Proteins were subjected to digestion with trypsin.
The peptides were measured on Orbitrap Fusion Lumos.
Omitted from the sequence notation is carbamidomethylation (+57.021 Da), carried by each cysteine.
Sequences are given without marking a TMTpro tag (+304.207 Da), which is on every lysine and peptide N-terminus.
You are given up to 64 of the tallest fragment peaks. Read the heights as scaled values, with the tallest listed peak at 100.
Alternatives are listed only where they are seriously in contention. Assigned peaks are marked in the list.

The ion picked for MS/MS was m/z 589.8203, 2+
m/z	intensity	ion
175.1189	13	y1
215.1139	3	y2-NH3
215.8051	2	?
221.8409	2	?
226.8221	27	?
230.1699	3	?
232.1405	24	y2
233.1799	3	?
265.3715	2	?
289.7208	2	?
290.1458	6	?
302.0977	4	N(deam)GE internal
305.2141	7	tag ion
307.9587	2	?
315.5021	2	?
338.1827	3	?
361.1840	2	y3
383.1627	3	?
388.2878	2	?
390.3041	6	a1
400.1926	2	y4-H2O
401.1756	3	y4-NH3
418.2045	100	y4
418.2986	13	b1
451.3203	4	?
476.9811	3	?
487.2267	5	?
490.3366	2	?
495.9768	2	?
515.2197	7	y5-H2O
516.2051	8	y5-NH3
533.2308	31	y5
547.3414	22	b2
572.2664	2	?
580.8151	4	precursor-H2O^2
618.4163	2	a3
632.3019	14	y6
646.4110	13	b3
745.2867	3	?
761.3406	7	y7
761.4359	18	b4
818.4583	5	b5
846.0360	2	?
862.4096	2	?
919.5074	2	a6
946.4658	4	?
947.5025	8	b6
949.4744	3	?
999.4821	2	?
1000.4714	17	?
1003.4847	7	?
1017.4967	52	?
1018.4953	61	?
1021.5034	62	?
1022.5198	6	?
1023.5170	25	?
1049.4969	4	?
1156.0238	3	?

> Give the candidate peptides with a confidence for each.
* IEVN(deam)GEGR, almost certain, 99%

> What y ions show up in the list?
y1, y2, y3, y4, y5, y6 and y7.

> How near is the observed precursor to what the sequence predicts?
Taking 589.8205 as the calculated m/z, the error equals -0.3 ppm.

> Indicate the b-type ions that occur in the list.
b1, b2, b3, b4, b5 and b6.